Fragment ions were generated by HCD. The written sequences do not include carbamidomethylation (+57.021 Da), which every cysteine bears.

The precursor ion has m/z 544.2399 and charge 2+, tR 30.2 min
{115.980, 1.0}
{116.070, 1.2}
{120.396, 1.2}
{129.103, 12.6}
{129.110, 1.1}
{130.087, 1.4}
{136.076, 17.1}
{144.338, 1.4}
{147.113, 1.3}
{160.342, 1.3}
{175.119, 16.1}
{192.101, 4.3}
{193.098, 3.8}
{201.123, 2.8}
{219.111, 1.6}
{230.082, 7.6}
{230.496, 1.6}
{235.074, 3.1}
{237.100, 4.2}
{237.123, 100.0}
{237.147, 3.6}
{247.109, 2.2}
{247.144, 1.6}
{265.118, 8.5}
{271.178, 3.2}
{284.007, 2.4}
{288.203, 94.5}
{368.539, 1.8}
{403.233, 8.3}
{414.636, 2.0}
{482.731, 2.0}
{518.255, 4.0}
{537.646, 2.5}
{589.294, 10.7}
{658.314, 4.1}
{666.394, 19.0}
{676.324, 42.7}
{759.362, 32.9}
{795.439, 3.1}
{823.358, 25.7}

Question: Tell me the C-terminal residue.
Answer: It is arginine (R).

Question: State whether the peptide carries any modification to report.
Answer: Yes, the peptide carries oxidation on M3.

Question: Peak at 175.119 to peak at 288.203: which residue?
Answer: A difference of 113.084 is observed; it matches leucine or isoleucine (L/I), residue mass 113.084.

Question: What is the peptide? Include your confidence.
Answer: TYM(ox)SADDLR
Probability: 0.99

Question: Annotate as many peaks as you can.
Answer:
y1 175.119
y2 288.203
y3 403.233
y4 518.255
y5 589.294
y6 676.324
y7 823.358
b2 265.118
y2-17 271.178
y6-18 658.314
y7-64 759.362
b2-18 247.109
a2 237.123
M(ox)S internal 235.074
imm. Y 136.076

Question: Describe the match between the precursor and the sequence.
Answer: Calculated m/z 544.2399 implies an error of +0.1 ppm.

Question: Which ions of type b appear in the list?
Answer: b2.

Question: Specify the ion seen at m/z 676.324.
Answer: That's y6 at m/z 676.324, in other words the last 6 residues (SADDLR), charge 1+.